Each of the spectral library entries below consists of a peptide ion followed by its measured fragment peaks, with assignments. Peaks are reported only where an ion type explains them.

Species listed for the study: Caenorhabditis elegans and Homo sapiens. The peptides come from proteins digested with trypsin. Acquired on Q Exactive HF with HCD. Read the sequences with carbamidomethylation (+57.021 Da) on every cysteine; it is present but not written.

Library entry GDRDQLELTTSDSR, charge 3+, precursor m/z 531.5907
112.087 58 imm. R-NH3
158.092 81 y1-NH3+
175.120 329 y1+
185.092 123 internal TT-H2O
187.144 136 internal LT-CO
189.087 67 internal TS
197.128 102 internal LT-H2O
203.102 77 internal TT
215.139 215 internal LT
243.134 75 internal LE
244.093 88 internal DQ
245.125 72 y2-NH3+
262.151 999 y2+
343.163 57 b6++
377.179 90 y3+
444.183 136 b4+
464.209 298 y4+
544.247 78 a5+
565.258 425 y5+
572.240 282 b5+
648.293 58 y6-H2O+
657.335 177 a6+
666.305 539 y6+
685.326 267 b6+
779.390 234 y7+
786.374 135 a7+
797.350 53 b7-NH3+
814.370 529 b7+
908.429 82 y8+
927.455 92 b8+
Reliability: confident, 99%